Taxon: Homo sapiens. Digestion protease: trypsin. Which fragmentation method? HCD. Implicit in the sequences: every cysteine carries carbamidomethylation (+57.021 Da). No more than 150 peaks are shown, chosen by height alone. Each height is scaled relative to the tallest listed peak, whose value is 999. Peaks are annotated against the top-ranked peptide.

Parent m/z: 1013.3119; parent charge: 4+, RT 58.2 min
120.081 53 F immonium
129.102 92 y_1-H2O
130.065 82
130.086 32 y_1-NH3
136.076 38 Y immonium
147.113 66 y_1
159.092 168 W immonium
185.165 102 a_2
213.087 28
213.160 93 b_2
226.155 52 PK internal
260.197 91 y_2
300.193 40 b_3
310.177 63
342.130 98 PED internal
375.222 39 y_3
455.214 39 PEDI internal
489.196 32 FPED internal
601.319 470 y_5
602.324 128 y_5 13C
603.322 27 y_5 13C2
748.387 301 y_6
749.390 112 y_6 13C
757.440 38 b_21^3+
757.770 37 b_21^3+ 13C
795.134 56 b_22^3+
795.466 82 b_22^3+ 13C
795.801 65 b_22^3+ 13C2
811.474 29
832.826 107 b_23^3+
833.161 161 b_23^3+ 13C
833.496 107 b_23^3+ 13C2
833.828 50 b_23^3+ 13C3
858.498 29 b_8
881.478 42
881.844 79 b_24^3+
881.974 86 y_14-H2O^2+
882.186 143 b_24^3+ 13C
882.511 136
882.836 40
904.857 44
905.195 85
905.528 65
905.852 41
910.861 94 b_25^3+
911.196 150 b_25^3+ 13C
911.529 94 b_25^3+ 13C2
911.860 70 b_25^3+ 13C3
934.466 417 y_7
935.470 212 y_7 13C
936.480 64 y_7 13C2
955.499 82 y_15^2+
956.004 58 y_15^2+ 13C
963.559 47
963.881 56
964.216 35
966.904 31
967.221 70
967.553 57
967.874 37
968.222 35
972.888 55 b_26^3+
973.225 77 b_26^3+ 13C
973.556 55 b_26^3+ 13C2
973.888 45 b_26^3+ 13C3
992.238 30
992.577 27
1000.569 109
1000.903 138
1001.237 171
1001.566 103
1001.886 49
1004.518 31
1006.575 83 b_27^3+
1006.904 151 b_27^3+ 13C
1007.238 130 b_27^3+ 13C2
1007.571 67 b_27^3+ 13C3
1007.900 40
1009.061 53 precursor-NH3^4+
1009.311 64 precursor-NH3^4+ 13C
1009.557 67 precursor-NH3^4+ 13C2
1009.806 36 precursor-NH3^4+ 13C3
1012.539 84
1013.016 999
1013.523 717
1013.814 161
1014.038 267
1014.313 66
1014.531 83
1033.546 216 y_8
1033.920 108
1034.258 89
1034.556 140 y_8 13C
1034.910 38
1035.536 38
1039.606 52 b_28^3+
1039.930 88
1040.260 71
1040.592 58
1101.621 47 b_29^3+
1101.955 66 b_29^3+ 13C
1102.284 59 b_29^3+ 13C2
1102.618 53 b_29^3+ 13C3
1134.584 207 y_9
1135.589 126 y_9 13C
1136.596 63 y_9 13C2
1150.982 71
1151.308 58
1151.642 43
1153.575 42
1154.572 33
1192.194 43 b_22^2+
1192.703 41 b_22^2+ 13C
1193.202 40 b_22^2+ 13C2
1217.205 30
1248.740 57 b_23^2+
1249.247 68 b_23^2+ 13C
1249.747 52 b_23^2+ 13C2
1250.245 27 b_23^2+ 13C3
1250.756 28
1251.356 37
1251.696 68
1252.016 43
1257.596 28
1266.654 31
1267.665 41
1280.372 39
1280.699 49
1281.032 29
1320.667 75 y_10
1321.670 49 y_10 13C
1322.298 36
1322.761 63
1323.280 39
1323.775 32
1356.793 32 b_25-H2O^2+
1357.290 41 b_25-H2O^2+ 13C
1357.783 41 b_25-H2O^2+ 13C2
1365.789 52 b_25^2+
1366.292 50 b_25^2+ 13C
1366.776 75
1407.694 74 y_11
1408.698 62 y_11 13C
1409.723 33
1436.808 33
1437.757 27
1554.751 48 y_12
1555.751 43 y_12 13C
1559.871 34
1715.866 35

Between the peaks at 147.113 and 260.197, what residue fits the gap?
Gap of 113.084 observed, consistent with residue mass 113.084 for leucine or isoleucine (L/I).

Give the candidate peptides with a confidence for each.
VLSPKYLGSWATGKVKGRVIEILFSWTVWFPEDIK - 0.99

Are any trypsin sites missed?
4, after K5, K14, K16 and R18.